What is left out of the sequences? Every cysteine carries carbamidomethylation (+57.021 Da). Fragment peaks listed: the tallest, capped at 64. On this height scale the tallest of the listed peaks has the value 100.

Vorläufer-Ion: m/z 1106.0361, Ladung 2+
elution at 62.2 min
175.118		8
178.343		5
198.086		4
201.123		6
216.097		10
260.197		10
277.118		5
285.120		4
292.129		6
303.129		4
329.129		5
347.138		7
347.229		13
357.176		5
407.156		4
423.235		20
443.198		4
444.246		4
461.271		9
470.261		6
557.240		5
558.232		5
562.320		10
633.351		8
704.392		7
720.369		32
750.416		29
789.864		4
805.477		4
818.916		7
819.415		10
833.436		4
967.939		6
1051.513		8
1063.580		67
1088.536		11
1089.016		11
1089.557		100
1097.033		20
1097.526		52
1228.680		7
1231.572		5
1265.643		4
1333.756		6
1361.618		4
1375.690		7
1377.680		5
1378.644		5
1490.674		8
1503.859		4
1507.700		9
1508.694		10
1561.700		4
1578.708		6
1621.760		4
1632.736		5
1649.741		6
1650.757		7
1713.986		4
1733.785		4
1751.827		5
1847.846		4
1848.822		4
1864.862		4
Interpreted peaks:
260.20,y2 +LK
347.23,y3 +S
461.27,y4 +N
562.32,y5 +T
633.35,y6 +A
704.39,y7 +A
833.44,y8 +E
1265.64,y11 +REF
818.92,y14++ +EIE
1751.83,y15 +D
216.10,b2 +QS
347.14,b3 +M
1231.57,b10
1378.64,b11 +F
1507.70,b12 +E
1578.71,b13 +A
789.86,b13++
1649.74,b14 +A
1864.86,b16 +TN
444.25,y4-NH3
1377.68,y12-NH3
198.09,b2-H2O
329.13,b3-H2O
443.20,b4-NH3
557.24,b5-H2O
558.23,b5-NH3
1361.62,b11-NH3
1561.70,b13-NH3
1632.74,b14-NH3
1733.79,b15-NH3
967.94,b17-NH3++
1621.76,a14
1097.03,prec-H2O++
1097.53,prec-NH3++
201.12,internal-SL
277.12,internal-EF
285.12,internal-TNS-H2O
303.13,internal-TNS
819.42,y14++ 13C
1508.69,b12 13C
1650.76,b14 13C
Likeliest peptide: QSMLDEIEREFEAATNSLK
Estimated confidence: 0.99
Mods: none; Molecular formula: C93H151N25O35S; Precursor error: +2.3 ppm; Bond coverage: 13 of 18; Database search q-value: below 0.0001

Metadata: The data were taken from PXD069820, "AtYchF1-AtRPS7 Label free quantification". Material from Arabidopsis thaliana was analysed. Total protein from 11-day-old whole seedlings, chloroform-methanol precipitation, urea lysis, DTT/iodoacetamide, overnight tryptic digestion, C18 desalting; label-free LC-MS/MS on an Orbitrap Fusion Lumos. The sample: material: whole seedlings; time: 11 days old. The digestion used trypsin. Measured on Orbitrap Fusion Lumos (HCD).